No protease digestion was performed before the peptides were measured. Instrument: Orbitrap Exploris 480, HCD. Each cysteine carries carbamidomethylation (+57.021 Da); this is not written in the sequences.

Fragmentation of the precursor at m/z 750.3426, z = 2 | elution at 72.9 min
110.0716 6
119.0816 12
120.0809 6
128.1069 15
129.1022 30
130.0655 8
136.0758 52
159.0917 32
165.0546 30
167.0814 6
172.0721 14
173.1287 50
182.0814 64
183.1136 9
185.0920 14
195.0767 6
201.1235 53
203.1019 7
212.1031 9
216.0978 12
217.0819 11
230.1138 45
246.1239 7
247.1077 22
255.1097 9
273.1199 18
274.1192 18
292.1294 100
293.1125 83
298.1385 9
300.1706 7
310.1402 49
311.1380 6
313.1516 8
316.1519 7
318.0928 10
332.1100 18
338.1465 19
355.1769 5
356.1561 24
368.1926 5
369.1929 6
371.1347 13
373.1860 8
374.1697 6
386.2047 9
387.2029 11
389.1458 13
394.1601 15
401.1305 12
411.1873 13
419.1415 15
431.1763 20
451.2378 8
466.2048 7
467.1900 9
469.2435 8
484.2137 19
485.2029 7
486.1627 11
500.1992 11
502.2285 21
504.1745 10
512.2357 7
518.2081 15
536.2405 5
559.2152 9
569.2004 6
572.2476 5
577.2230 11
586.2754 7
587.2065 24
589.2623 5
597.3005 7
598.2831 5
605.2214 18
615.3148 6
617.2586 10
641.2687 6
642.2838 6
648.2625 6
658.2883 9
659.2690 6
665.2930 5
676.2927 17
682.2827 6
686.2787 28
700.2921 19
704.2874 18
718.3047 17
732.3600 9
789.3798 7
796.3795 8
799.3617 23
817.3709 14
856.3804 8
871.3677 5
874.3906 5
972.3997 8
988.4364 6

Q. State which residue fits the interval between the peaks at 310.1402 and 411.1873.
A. The residue mass of threonine (T) is 101.0477, which matches the gap of 101.0471.

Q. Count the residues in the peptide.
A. Number of residues: 13.

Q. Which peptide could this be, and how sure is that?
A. VTDDSWLGNTTQY
Est. probability: 90%
Close rivals: none in contention

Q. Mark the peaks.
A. {"y1": 182.0814, "y2": 310.1402, "y3": 411.1873, "y4": 512.2357, "y7": 796.3795, "b2": 201.1235, "b3": 316.1519, "b4": 431.1763, "b5": 518.2081, "b6": 704.2874, "b7": 817.3709, "b8": 874.3906, "b9": 988.4364, "y2-H2O": 292.1294, "y2-NH3": 293.1125, "y3-NH3": 394.1601, "y6-H2O": 665.2930, "b2-H2O": 183.1136, "b3-H2O": 298.1385, "b5-H2O": 500.1992, "b6-H2O": 686.2787, "b7-H2O": 799.3617, "b8-H2O": 856.3804, "a2": 173.1287, "a6": 676.2927, "a7": 789.3798, "int(GNT-H2O)": 255.1097, "int(GNT)": 273.1199, "int(DDS)": 318.0928, "int(TDD)": 332.1100, "int(SWL-H2O)": 369.1929, "int(DSW-H2O)": 371.1347, "int(GNTT)": 374.1697, "int(LGNT)": 386.2047, "int(SWL)": 387.2029, "int(DSW)": 389.1458, "int(TDDS)": 419.1415, "int(DSWL)": 502.2285, "int(DDSW)": 504.1745, "Imm-Y": 136.0758, "Imm-W": 159.0917}

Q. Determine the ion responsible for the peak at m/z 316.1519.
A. The signal at m/z 316.1519 corresponds to b3, namely the first 3 residues (VTD), charge 1+.